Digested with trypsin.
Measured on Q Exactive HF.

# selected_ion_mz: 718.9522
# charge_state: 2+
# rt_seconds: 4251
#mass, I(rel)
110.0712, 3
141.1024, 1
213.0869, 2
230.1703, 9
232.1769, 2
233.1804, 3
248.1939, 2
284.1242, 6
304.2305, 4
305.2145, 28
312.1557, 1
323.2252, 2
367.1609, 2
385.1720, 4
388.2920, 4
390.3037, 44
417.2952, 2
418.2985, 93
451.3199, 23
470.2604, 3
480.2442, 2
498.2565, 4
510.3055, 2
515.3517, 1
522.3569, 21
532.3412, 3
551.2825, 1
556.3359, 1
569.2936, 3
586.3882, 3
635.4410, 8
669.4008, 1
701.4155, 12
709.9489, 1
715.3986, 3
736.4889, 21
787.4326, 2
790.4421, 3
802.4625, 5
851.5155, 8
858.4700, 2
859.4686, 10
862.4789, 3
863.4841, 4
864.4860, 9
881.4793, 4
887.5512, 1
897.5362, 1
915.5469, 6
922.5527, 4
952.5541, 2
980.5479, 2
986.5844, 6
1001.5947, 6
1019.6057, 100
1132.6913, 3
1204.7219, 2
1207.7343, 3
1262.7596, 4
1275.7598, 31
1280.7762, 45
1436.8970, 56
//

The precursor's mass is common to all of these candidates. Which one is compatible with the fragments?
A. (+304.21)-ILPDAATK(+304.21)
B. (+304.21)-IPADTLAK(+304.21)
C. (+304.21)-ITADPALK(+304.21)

Answer: B
Matching the b and y ions to the spectrum gives 5 for A, 15 for B and 7 for C.

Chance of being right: 99%
Annotation: y1+ 451.32, y2+ 522.36, y3+ 635.44, y4+ 736.49, y5+ 851.52, y6+ 922.55, y7+ 1019.61, y7++ 510.31, b1+ 418.30, b2+ 515.35, b3+ 586.39, b4+ 701.42, b5+ 802.46, b6+ 915.55, b7+ 986.58, y7-H2O+ 1001.59, b6-H2O+ 897.54, a1+ 390.30, a6+ 887.55, p-H2O++ 709.95, p+ 1436.90, internal PAD 284.12, internal PADT 385.17, internal PADTL 498.26, internal PADTLA 569.29, cleaved tag 305.21